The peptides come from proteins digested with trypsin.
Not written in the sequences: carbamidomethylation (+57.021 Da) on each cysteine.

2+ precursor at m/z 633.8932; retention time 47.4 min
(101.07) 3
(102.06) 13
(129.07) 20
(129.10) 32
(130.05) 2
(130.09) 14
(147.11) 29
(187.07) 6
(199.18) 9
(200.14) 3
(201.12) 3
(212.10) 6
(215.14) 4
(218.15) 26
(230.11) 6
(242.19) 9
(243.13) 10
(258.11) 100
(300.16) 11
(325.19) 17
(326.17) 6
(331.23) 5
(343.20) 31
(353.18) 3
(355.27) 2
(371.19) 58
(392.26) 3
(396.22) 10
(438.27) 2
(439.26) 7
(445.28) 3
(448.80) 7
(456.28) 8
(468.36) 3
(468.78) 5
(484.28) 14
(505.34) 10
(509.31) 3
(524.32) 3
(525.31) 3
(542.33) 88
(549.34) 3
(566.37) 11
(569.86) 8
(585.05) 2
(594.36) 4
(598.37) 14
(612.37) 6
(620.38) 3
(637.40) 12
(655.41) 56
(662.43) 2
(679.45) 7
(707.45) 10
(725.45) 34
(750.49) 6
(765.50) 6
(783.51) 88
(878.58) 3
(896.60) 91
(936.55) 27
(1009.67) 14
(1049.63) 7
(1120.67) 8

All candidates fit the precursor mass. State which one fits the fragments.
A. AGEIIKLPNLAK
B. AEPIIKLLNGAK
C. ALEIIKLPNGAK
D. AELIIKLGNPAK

A, sequence AGEIIKLPNLAK.

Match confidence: secure, 99%
Marked peaks:
101.07 a2
102.06 Imm-E
129.07 b2
129.10 y1-H2O
130.09 y1-NH3
147.11 y1
187.07 int GE
200.14 y2-H2O
201.12 y2-NH3
212.10 int PN
215.14 int EI-CO
218.15 y2
230.11 a3
242.19 int IK
243.13 int EI
258.11 b3
300.16 int GEI
325.19 int LPN
331.23 y3
343.20 a4
353.18 b4-H2O
355.27 int IIK
371.19 b4
392.26 y7^2+
396.22 int PNLA
438.27 int LPNL
445.28 y4
448.80 y8^2+
456.28 a5
468.36 int IIKL
468.78 b9^2+
484.28 b5
505.34 y9^2+
542.33 y5
569.86 y10^2+
594.36 b6-H2O
598.37 y11^2+
612.37 b6
655.41 y6
707.45 b7-H2O
725.45 b7
783.51 y7
896.60 y8
936.55 b9
1009.67 y9
1049.63 b10
1120.67 b11